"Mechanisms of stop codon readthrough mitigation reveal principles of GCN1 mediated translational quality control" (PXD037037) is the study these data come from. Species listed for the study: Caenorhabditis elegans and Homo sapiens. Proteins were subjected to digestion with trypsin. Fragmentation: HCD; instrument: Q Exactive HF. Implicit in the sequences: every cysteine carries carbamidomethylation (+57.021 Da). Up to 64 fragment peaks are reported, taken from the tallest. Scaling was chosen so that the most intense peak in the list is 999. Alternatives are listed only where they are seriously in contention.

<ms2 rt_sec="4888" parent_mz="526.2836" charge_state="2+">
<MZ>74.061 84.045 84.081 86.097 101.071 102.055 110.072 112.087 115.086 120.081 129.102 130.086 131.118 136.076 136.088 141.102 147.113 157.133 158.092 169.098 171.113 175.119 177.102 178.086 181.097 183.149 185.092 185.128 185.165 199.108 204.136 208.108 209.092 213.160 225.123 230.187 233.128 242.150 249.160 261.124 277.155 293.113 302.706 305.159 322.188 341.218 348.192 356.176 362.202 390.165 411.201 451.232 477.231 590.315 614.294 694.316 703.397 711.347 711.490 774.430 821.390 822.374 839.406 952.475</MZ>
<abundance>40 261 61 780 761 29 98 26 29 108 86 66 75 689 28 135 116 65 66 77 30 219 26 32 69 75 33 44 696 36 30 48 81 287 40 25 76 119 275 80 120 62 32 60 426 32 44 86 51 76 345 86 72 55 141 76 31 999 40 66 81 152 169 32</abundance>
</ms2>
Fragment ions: [(175.119, "y1 +R"), (322.188, "y2 +F"), (451.232, "y3 +E"), (614.294, "y4 +Y"), (711.347, "y5 +P"), (356.176, "y5 2+"), (839.406, "y6 +Q"), (213.160, "b2 +VL"), (341.218, "b3 +Q"), (158.092, "y1-NH3"), (305.159, "y2-NH3"), (694.316, "y5-NH3"), (821.390, "y6-H2O"), (822.374, "y6-NH3"), (411.201, "y6-H2O 2+"), (185.165, "a2"), (233.128, "internal PY-CO"), (242.150, "internal LQ"), (261.124, "internal PY"), (293.113, "internal YE"), (390.165, "internal PYE"), (84.045, "immonium E-H2O"), (86.097, "immonium L/I"), (101.071, "immonium Q"), (102.055, "immonium E"), (112.087, "immonium R-NH3"), (120.081, "immonium F"), (136.076, "immonium Y")]
ID: VLQPYEFR
Confidence: confident
PTMs: none
Chemical formula: C50H74N12O13
Calculated mass: 1050.5498 Da
Bond coverage: 6 of 7
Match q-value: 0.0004
Taxon: Caenorhabditis elegans
Residues whose order the peaks leave open: V1-L2
Likely interfering peptide: YLAIIDNTK [z=2] - y1 147.113, b2 277.155, b3 348.192, y3 362.202, y4 477.231, y5 590.315, y6 703.397